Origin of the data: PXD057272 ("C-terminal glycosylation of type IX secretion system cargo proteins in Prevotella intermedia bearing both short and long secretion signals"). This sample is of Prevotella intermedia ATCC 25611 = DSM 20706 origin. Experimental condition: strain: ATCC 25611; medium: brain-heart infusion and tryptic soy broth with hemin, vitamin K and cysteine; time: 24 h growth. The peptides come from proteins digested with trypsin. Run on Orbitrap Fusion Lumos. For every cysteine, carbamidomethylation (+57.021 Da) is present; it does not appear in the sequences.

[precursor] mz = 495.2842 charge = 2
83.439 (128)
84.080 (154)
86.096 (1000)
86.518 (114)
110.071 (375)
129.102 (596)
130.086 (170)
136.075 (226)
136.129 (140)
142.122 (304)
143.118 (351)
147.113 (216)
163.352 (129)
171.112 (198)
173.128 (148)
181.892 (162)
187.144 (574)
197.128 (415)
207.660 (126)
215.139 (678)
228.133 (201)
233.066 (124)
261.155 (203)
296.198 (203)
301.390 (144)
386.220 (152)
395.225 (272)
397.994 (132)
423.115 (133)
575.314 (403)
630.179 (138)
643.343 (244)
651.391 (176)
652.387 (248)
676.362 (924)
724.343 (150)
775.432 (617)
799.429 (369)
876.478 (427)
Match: ITVTGTGVNK
Assignment confidence: 0.99
Molecular formula: C42H76N12O15 | Theoretical neutral mass: 988.5553 Da | Mass error: -1.5 ppm | Cleavages seen: 6 of 9 | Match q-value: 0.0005 | Measured neutral mass: 988.554 Da | Order not shown by the fragments: G5-V8
Peak labels:
86.096 → imm. L/I
676.362 → y7
215.139 → b2
775.432 → y8
129.102 → y1-H2O
187.144 → a2
876.478 → y9
197.128 → b2-H2O
575.314 → y6
147.113 → y1
296.198 → b3-H2O
261.155 → y2
130.086 → y1-NH3
84.080 → imm. K-NH3